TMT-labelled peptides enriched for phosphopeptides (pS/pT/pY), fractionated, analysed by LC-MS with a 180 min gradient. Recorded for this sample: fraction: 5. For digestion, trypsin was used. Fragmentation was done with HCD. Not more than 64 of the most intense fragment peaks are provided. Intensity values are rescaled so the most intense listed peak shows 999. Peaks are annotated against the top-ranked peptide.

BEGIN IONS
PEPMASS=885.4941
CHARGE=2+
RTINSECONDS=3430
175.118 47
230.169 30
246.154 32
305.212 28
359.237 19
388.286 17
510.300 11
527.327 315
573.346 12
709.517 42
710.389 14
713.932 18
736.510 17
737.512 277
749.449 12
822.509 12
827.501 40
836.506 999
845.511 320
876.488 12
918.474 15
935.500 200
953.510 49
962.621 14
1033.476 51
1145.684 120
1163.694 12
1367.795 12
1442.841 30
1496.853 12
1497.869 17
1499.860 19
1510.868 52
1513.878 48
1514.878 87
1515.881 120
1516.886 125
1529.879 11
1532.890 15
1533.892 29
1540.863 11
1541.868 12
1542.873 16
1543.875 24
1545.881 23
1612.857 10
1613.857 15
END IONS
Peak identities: 175.118 [y_1+]; 246.154 [y_2+]; 305.212 [cleaved tag]; 359.237 [y_3+]; 510.300 [y_5-NH3+]; 527.327 [y_5+]; 573.346 [b_7-H3PO4++]; 709.517 [a_1+]; 710.389 [y_8-H3PO4+]; 713.932 [b_10-H3PO4++]; 737.512 [b_1+]; 749.449 [b_11-H3PO4++]; 836.506 [precursor-H3PO4++]; 876.488 [precursor-H2O++]; 935.500 [y_11-H3PO4+]; 962.621 [b_4+]; 1033.476 [y_11+]; 1145.684 [b_7-H3PO4+]
Leading candidate: (tmtpro)-K(tmtpro)PGAGGS(ph)PALAR
Posterior probability: 98%
Elemental formula: C62[13C]14H131N18[15N]4O23P | Calculated mass: 1768.9846 Da | Mass error: -6.2 ppm | Share of listed intensity explained: 65% | Bonds covered: 6 of 11 | Residues the ladder does not order: P2-A4, G5-S7, P8-A9